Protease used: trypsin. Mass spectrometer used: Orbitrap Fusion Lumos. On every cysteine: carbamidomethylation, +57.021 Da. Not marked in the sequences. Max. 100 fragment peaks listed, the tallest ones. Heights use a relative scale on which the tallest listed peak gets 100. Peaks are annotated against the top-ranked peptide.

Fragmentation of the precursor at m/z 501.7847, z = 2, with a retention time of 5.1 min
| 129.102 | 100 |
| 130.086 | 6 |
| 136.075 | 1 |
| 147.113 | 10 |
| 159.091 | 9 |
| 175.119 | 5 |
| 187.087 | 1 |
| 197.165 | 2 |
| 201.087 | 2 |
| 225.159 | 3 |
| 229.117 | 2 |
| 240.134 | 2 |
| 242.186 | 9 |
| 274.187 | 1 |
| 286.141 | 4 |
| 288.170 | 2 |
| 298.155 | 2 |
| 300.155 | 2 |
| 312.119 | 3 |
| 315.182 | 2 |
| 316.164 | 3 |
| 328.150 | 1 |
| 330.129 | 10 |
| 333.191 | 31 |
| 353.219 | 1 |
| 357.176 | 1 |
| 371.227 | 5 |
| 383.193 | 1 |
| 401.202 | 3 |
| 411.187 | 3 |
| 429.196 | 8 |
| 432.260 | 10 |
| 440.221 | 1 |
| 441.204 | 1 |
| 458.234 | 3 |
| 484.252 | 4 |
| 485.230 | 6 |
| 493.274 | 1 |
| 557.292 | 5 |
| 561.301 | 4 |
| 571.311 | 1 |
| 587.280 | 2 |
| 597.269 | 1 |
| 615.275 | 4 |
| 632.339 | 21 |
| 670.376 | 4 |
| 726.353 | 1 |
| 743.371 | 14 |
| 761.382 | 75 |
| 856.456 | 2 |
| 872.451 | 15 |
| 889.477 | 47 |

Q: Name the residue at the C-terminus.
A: Lysine, i.e. K.

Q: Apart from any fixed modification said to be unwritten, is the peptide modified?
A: No, none.

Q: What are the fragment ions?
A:
147.113 y1
333.191 y2
432.260 y3
561.301 y4
632.339 y5
761.382 y6
889.477 y7
242.186 b2
371.227 b3
571.311 b5
670.376 b6
856.456 b7
129.102 y1-18
130.086 y1-17
315.182 y2-18
316.164 y2-17
743.371 y6-18
872.451 y7-17
225.159 b2-17
353.219 b3-18
493.274 parent-17^2
201.087 internal-EA
229.117 internal-EV
300.155 internal-AEV
312.119 internal-EAE-18
330.129 internal-EAE
429.196 internal-EAEV
159.091 immonium W

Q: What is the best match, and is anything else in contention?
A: LKEAEVWK, confident, 99%

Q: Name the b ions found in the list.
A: b2, b3, b5, b6 and b7.

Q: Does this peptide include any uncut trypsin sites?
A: 1, located after K2.

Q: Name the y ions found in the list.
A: y1, y2, y3, y4, y5, y6 and y7.

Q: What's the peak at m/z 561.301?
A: The annotation at m/z 561.301 is y4, which stands for the last 4 residues (EVWK), charge 1+.